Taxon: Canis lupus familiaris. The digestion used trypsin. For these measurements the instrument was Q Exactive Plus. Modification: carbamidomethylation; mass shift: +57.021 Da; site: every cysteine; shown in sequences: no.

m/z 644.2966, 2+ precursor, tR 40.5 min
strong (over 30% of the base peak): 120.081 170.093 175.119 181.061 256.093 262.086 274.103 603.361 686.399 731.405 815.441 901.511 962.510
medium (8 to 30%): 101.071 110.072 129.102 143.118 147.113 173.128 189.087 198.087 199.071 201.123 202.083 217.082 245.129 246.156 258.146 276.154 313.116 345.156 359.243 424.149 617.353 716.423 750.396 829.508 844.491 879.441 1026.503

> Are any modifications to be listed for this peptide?
Yes; oxidation on M2 and oxidation on M5.

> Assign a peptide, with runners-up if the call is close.
NM[+15.9949]FEM[+15.9949]PFLAR
Probability correct: 0.99

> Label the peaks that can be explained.
120.081 [imm. F] | 175.119 [y1] | 198.087 [b2-CH4SO] | 246.156 [y2] | 262.086 [b2] | 345.156 [b3-CH4SO] | 359.243 [y3] | 603.361 [y5] | 686.399 [y6-CH4SO] | 750.396 [y6] | 815.441 [y7-CH4SO] | 879.441 [y7] | 962.510 [y8-CH4SO] | 1026.503 [y8]
Further peaks fit a co-eluting peptide: DTGLGLSPTASLR (2+), giving 217.082 [b2] | 274.103 [b3] | 731.405 [y7] | 844.491 [y8] | 901.511 [y9]